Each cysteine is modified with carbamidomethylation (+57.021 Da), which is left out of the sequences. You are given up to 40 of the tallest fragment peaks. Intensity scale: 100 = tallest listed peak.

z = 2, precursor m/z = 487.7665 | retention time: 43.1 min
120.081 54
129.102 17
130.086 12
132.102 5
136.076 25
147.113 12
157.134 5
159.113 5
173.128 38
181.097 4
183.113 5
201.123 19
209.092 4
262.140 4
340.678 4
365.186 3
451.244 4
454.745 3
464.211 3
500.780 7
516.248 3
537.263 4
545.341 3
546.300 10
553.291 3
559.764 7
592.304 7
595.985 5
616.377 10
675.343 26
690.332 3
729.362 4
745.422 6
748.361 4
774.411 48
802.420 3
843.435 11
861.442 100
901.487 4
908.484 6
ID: ISVERSGGGL - 99%
Matched intensity: 52%
Cleavages seen: 5 of 9
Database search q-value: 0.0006
Protein match: Glycerol-3-phosphate dehydrogenase (LOC113493170, A0A7E5VEY1)
Location: 730-739
Neutral mass: 973.518 Da
Peak assignments:
mz,ion
132.102,y1
173.128,a2
183.113,b2-H2O
201.123,b2
546.300,y6
675.343,y7
774.411,y8
843.435,b9
861.442,y9

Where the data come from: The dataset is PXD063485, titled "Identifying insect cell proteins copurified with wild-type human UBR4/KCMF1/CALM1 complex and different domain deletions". Material from Trichoplusia ni was analysed. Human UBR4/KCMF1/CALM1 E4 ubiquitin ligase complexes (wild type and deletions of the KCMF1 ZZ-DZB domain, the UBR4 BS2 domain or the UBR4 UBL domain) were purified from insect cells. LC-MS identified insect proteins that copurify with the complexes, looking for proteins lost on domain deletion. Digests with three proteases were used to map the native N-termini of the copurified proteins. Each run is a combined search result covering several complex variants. The sample: strain: High Five cells; material: purified recombinant human UBR4/KCMF1/CALM1 complex with copurified insect proteins; extract: HisTrap affinity and size-exclusion purification. Proteins were cut into peptides with trypsin. The instrument in this experiment was Orbitrap Exploris 480; ions were fragmented by HCD.